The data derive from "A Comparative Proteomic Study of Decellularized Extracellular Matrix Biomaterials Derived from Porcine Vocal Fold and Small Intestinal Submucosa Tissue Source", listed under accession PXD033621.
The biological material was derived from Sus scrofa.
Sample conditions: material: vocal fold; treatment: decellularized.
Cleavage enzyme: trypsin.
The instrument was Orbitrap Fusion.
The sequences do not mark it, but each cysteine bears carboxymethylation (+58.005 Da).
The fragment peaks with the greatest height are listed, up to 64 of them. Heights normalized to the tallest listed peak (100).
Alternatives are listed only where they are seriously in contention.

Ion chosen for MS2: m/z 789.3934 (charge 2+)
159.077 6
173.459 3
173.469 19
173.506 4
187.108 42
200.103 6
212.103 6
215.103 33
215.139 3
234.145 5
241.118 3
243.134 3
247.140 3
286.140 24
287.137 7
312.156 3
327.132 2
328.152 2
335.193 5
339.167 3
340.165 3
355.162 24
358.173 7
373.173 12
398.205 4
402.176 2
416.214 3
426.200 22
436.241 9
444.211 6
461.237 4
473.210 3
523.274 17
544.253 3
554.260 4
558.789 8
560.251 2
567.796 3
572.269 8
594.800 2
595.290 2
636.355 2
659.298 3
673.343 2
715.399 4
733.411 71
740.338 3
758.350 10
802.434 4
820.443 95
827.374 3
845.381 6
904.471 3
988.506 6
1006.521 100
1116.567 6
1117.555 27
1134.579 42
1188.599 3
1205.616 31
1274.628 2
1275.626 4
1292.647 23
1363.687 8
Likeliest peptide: DVASAQWSPLSTTSK (confidence 0.99)
PTMs: none; Formula: C68H108N18O25; Calculated monoisotopic mass: 1576.7733 Da; Error: -0.7 ppm; Matched intensity: 90%; Backbone bonds with an ion: 12 of 14; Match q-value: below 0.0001; Observed mass: 1576.772 Da
Peaks accounted for: 234.145 y2 +SK, 335.193 y3 +T, 436.241 y4 +T, 523.274 y5 +S, 636.355 y6 +L, 733.411 y7 +P, 820.443 y8 +S, 1006.521 y9 +W, 1134.579 y10 +Q, 567.796 y10++, 1205.616 y11 +A, 1292.647 y12 +S, 1363.687 y13 +A, 215.103 b2 +DV, 286.140 b3 +A, 373.173 b4 +S, 444.211 b5 +A, 572.269 b6 +Q, 758.350 b7 +W, 845.381 b8 +S, 715.399 y7-H2O, 802.434 y8-H2O, 988.506 y9-H2O, 1116.567 y10-H2O, 1117.555 y10-NH3, 558.789 y10-H2O++, 1188.599 y11-NH3, 594.800 y11-NH3++, 1275.626 y12-NH3, 673.343 y13-H2O++, 355.162 b4-H2O, 426.200 b5-H2O, 554.260 b6-H2O, 740.338 b7-H2O, 827.374 b8-H2O, 187.108 a2, 416.214 a5, 159.077 int(AS), 200.103 int(AQ), 287.137 int(SAQ), 358.173 int(ASAQ), 402.176 int(QWS)